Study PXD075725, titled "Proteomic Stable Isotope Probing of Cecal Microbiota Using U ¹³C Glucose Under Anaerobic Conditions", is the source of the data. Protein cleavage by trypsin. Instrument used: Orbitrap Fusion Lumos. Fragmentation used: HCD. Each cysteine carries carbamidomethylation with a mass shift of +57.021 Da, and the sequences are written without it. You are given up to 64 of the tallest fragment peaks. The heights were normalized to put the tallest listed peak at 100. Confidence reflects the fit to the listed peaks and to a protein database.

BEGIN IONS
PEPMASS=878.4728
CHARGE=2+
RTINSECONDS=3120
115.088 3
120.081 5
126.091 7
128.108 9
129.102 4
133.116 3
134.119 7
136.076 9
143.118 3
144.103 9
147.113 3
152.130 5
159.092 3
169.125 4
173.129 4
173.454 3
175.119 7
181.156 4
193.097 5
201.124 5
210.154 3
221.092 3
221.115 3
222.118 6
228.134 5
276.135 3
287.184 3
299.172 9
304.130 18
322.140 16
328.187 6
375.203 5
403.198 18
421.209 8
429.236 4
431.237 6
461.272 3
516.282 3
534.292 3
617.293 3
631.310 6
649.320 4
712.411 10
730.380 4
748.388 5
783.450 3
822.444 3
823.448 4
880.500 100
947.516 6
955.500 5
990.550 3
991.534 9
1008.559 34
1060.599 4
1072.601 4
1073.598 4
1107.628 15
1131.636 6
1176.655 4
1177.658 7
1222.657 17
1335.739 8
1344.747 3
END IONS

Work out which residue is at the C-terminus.
Arginine (R)

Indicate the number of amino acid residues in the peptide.
Number of residues: 17.

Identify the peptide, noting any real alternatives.
GYTVLDVQPAPALANAR [99%]

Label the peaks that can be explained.
175.119: y1, 431.237: y4, 712.411: y7, 783.450: y8, 880.500: y9, 1008.559: y10, 1107.628: y11, 1222.657: y12, 1335.739: y13, 221.092: b2, 322.140: b3, 421.209: b4, 534.292: b5, 649.320: b6, 748.388: b7, 991.534: y10-NH3, 304.130: b3-H2O, 403.198: b4-H2O, 516.282: b5-H2O, 631.310: b6-H2O, 730.380: b7-H2O, 193.097: a2, 173.129: int TV-CO, 201.124: int TV, 228.134: int VQ, 299.172: int LAN, 328.187: int VLD, 429.236: int TVLD, 136.076: Y immonium

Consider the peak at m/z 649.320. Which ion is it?
m/z 649.320 is labelled b6, which refers to the first 6 residues (GYTVLD), charge 1+.

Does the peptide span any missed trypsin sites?
There are none.

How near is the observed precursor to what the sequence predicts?
A theoretical m/z of 878.4730 puts the error at -0.3 ppm.